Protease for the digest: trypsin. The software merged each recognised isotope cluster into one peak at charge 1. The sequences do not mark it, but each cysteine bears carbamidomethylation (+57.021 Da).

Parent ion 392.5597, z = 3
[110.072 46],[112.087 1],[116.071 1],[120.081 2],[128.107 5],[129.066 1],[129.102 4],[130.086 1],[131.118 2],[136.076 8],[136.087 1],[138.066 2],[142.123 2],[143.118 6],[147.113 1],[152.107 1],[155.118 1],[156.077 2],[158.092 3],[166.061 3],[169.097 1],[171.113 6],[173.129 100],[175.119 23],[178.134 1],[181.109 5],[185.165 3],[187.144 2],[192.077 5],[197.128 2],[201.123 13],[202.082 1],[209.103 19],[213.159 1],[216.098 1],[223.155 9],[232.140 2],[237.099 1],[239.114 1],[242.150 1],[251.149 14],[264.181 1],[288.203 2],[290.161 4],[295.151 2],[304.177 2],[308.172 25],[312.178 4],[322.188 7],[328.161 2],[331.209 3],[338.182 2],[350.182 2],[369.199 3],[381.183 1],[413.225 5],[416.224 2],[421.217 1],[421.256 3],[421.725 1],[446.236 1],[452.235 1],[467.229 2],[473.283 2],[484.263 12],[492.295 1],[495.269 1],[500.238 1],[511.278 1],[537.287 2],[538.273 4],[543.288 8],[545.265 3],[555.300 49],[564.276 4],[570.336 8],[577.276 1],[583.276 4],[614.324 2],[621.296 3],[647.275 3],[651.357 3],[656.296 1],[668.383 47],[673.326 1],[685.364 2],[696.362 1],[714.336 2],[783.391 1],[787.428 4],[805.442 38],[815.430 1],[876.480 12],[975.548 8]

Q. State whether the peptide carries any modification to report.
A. Nope.

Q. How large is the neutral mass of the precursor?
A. Take the m/z, subtract 1.00728, multiply what remains by 3, and you get 1174.657 Da.

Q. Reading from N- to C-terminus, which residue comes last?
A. R (arginine).

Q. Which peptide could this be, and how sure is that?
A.
- SLVAHLAATHR, probability 0.99

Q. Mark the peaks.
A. 173.129: a2 | 555.300: y5 | 668.383: y6 | 110.072: immonium H | 805.442: y7 | 308.172: internal VAH | 175.119: y1 | 209.103: internal AH | 251.149: internal HL | 201.123: b2 | 484.263: y4 | 876.480: y8 | 223.155: internal HL-CO | 975.548: y9 | 322.188: internal AHL | 171.113: internal VA | 143.118: internal VA-CO | 413.225: y3 | 181.109: internal AH-CO | 538.273: y5-NH3 | 312.178: y2 | 787.428: y7-H2O | 421.256: internal LVAH | 185.165: internal LV-CO | 651.357: y6-NH3 | 158.092: y1-NH3 | 295.151: y2-NH3 | 537.287: y5-H2O | 213.159: internal LV | 112.087: immonium R-NH3 | 239.114: internal TH

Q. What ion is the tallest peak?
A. Assignment for m/z 173.129: a2, i.e. the first 2 residues (SL), charge 1+, minus CO.